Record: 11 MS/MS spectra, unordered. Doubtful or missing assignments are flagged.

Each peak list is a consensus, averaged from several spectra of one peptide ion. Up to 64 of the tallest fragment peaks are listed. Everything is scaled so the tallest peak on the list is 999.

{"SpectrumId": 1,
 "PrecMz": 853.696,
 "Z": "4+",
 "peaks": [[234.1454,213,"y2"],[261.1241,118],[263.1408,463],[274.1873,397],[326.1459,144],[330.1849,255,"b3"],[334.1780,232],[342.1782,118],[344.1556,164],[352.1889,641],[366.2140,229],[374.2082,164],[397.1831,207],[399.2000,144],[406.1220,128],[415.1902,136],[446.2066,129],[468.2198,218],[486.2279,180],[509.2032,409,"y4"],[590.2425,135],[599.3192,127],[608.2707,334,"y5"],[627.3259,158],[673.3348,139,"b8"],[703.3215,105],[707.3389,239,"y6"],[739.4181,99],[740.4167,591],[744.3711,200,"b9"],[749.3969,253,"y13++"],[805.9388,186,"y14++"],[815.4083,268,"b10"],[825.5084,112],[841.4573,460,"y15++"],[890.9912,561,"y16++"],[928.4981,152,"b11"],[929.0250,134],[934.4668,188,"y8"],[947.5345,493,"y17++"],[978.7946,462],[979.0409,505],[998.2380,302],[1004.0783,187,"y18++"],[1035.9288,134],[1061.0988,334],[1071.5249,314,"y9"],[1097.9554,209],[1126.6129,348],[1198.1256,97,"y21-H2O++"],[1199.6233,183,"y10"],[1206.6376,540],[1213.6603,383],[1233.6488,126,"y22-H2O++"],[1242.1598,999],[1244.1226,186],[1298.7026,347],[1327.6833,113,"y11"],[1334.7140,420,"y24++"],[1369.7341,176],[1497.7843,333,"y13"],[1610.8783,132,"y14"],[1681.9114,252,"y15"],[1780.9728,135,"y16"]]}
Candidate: MVVSGAGAAAIAC(cam)MN(deam)LLVALGLQKHNIVVC(cam)DSK (confident, 99%)

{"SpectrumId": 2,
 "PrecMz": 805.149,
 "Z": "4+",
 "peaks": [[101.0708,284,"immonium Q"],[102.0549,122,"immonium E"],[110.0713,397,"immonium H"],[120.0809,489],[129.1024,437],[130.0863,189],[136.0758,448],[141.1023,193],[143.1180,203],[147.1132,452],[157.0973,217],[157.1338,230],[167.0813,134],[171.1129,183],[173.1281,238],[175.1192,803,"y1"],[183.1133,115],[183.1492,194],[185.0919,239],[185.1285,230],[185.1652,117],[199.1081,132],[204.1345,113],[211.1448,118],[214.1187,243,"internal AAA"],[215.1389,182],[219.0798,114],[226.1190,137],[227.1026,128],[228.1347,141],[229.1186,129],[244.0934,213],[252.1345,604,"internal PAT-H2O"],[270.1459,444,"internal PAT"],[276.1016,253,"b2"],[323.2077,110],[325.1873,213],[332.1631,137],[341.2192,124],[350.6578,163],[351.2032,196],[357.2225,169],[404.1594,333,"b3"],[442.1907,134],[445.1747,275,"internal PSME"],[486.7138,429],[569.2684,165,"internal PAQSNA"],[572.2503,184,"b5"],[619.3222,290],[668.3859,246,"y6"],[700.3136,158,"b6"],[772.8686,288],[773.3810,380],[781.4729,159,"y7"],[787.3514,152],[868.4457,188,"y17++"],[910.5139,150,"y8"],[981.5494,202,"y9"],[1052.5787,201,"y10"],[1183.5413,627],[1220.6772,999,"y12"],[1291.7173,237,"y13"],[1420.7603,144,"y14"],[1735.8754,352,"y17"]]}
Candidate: M(ox)QQPAQSNAAAPATVPSMEAPAAAEISGHIVR (fairly confident, 90%)

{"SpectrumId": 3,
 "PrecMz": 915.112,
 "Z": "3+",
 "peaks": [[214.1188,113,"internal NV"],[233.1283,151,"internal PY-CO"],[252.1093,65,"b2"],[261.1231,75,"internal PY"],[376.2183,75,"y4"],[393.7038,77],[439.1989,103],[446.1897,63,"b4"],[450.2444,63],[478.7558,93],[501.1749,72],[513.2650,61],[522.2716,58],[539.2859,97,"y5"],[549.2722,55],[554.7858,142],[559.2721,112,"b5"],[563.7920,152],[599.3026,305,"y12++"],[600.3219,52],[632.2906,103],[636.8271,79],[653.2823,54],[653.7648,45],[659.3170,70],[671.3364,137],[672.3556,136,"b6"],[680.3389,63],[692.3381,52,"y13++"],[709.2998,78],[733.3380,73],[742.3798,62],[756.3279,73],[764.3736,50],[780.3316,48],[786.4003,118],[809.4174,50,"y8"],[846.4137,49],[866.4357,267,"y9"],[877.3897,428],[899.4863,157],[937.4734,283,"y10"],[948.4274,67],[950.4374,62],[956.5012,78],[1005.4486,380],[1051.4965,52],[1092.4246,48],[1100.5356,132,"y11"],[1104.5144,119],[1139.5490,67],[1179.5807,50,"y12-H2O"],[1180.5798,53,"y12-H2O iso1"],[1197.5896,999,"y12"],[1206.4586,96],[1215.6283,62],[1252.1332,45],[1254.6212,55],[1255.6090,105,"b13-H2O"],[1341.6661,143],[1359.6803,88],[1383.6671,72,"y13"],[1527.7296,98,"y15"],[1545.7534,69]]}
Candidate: NHGHIIN(deam)IGSTAGSWPYAGGNVYGATK (fairly confident, 90%); else NHGHIINIGSTAGSWPYAGGN(deam)VYGATK (doubtful, 10%)
The peaks do not settle the modification site.

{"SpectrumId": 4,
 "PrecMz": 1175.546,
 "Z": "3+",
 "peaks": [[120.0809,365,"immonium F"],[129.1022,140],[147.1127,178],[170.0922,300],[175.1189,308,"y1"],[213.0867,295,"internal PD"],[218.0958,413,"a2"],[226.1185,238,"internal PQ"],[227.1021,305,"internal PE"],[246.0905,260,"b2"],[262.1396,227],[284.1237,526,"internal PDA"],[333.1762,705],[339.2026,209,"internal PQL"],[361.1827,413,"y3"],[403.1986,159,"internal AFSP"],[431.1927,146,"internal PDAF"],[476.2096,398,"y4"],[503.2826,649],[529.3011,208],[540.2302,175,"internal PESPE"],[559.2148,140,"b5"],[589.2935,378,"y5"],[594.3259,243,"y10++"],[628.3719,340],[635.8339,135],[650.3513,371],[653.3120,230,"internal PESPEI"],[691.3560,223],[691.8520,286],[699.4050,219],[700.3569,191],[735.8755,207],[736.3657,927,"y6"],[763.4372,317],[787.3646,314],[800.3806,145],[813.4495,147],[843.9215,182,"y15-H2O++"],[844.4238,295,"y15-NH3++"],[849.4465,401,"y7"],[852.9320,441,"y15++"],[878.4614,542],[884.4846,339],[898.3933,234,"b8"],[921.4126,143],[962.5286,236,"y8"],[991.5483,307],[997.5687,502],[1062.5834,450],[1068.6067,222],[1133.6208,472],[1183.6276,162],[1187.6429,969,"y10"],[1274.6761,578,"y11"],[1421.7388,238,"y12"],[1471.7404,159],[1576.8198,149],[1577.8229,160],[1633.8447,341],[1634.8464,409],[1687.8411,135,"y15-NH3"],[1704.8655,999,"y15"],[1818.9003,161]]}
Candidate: NMPESPEIFEQ(deam)AMSN(deam)LPDAFSPQLLFLDADR (leaning, 65%); else N(deam)MPESPEIFEQAMSN(deam)LPDAFSPQLLFLDADR (doubtful, 25%)
The peaks do not settle the modification site.

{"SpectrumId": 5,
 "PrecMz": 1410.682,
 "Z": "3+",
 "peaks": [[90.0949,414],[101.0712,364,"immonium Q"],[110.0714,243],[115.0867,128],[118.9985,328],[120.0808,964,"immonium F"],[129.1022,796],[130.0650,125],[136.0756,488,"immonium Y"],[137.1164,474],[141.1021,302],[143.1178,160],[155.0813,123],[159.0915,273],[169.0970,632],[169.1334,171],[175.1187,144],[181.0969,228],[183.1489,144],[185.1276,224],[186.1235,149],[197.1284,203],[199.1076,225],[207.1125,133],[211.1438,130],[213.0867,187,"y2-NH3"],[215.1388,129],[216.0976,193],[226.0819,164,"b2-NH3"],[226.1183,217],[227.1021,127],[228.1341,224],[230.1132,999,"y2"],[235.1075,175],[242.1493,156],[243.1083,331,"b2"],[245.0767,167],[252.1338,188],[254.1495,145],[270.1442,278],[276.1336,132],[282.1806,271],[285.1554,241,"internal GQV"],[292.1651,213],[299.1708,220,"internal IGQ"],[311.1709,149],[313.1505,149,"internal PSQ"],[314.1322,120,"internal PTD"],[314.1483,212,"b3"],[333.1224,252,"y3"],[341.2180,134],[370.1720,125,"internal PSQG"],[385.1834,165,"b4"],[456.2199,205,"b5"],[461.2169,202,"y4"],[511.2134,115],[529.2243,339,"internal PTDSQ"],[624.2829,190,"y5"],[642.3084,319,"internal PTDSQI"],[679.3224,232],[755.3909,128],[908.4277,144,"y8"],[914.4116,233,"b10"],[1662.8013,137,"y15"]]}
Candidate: NQAAAMGGNVIYGISSPSQGMLSSFVPTDSQIIGQVYKCPN (fairly confident, 90%)

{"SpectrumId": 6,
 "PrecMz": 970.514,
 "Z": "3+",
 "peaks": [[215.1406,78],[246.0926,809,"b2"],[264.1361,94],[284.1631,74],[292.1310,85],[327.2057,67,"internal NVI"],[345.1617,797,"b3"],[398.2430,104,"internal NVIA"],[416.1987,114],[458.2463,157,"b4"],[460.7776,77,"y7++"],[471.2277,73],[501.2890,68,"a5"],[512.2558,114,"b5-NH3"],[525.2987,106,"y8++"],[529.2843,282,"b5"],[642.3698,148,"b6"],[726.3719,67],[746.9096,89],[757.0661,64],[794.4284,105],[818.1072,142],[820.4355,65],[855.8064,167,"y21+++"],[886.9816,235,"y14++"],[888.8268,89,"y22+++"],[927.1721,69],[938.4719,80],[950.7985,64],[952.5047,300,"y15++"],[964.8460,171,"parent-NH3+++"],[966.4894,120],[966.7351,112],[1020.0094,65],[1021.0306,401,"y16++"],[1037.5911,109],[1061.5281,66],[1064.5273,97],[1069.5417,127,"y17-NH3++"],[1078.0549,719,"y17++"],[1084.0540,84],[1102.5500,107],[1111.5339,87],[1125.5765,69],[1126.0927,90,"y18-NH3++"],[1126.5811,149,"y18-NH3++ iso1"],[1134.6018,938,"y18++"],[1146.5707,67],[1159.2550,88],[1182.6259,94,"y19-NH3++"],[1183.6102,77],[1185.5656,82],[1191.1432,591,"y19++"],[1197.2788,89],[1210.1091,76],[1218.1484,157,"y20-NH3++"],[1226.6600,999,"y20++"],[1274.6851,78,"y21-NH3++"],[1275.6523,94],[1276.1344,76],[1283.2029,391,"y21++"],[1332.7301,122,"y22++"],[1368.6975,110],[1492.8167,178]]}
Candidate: MNVIAILNHMGVYFKEEPIRELHR (fairly confident, 90%)

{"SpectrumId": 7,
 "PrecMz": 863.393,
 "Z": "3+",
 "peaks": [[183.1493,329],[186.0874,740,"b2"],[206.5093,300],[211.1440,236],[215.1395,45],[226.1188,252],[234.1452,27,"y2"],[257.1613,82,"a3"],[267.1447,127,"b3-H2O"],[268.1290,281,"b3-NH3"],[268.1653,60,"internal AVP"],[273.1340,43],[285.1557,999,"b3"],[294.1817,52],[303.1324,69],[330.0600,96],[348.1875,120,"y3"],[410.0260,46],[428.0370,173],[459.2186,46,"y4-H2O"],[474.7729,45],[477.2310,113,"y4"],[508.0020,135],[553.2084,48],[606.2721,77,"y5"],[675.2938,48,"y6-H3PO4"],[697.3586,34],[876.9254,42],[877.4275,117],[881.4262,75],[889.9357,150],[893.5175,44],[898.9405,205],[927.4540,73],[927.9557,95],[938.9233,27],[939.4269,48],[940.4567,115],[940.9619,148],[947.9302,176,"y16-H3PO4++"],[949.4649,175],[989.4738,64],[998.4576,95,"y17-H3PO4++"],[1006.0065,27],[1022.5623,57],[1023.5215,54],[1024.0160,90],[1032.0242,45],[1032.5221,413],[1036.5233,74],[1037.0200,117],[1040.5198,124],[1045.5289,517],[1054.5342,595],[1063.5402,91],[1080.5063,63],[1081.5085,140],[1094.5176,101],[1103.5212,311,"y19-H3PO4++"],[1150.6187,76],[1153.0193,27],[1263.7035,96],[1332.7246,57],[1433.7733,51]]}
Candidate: NAVPITPTLNREQLS(ph)TS(ph)EENSK (tentative, 45%); else NAVPITPTLNREQLS(ph)T(ph)SEENSK (doubtful, 15%); else NAVPITPTLNREQLST(ph)S(ph)EENSK (doubtful, 10%); else NAVPITPT(ph)LNREQLS(ph)TSEENSK (doubtful, 10%)
The peaks do not settle the modification site.

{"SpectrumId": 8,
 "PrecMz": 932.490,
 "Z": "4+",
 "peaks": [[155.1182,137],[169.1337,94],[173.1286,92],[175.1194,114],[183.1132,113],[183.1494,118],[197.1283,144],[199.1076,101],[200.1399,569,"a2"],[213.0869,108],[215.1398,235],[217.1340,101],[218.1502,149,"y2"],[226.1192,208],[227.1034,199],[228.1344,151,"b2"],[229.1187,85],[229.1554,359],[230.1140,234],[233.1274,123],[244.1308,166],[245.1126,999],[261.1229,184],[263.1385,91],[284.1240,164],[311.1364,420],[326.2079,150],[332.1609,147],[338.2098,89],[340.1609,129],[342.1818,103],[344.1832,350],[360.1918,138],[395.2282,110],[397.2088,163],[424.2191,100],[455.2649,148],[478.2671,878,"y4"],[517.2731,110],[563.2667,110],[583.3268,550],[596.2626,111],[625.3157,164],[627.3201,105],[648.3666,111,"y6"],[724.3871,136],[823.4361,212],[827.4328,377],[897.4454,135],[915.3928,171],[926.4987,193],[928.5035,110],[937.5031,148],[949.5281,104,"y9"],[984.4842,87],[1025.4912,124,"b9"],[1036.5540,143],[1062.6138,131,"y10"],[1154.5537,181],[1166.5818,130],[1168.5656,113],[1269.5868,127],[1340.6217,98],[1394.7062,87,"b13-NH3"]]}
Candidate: NLPDTSFHLVSSIPAPQN(deam)FASLNNVLTSIAVPYAK (doubtful, 20%); else NLPDTSFHLVSSIPAPQNFASLN(deam)NVLTSIAVPYAK (doubtful, 20%); else NLPDTSFHLVSSIPAPQNFASLNN(deam)VLTSIAVPYAK (doubtful, 20%)
The peaks do not settle the modification site.

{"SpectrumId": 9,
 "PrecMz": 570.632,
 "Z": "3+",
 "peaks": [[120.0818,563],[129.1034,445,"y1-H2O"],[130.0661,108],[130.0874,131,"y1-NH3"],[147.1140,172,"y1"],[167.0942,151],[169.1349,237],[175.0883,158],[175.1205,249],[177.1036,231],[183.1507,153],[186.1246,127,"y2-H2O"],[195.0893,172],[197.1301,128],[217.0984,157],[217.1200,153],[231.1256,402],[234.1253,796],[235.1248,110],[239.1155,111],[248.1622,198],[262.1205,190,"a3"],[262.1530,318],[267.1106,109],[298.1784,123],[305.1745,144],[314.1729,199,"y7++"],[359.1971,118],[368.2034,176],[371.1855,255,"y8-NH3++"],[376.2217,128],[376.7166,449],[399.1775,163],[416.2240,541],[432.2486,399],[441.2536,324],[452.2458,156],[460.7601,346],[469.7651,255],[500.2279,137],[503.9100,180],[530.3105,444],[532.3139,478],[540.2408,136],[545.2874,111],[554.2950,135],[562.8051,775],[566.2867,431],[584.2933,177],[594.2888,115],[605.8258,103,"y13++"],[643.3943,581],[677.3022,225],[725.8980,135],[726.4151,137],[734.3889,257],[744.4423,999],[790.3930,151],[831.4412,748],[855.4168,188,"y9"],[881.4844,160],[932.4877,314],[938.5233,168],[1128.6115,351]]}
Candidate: MSAPIGGKLPMHASGAGK (tentative, 60%)

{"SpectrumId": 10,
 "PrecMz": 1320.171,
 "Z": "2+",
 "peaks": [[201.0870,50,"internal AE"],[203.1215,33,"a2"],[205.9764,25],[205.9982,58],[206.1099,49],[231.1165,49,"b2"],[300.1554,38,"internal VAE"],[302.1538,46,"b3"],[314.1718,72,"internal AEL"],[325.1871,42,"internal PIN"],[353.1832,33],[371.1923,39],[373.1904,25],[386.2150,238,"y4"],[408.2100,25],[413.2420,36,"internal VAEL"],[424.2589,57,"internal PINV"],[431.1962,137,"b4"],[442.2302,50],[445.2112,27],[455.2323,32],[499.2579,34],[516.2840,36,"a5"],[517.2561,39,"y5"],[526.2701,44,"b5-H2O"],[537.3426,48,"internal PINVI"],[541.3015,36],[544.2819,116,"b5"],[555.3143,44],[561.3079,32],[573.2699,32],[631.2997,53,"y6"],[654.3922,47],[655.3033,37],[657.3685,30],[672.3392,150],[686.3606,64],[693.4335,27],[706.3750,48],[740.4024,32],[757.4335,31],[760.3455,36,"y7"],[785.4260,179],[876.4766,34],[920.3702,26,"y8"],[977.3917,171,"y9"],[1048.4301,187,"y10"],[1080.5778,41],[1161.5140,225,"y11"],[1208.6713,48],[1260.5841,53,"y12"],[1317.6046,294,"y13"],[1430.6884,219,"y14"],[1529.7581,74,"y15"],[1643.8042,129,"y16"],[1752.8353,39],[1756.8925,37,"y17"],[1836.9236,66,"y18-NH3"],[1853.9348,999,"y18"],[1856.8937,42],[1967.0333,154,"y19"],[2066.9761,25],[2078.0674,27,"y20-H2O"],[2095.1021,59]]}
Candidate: MVAELQ(deam)LPINVIGVLAGC(cam)ENMPGGR (tentative, 55%); else MVAELQLPIN(deam)VIGVLAGC(cam)ENMPGGR (tentative, 40%)
The peaks do not settle the modification site.

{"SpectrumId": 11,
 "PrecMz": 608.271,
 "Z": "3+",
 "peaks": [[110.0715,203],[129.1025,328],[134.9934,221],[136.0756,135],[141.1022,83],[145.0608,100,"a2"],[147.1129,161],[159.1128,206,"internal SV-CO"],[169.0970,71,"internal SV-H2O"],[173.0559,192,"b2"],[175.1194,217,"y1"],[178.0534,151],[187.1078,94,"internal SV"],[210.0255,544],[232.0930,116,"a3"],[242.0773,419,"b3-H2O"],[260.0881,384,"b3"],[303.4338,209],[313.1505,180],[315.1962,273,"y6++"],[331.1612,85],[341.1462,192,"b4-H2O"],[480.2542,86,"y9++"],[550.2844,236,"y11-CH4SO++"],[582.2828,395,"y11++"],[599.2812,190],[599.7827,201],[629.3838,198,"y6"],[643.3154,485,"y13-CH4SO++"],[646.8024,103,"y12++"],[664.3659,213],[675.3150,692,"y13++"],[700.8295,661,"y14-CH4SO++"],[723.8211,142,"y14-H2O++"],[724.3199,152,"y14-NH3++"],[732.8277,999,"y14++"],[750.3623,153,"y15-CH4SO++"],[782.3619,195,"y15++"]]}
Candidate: N(deam)GSVDGEGM(ox)TNN(deam)GRGALR (confident, 98%)

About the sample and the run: In terms of species, the sample is from Escherichia coli. These are HCD spectra.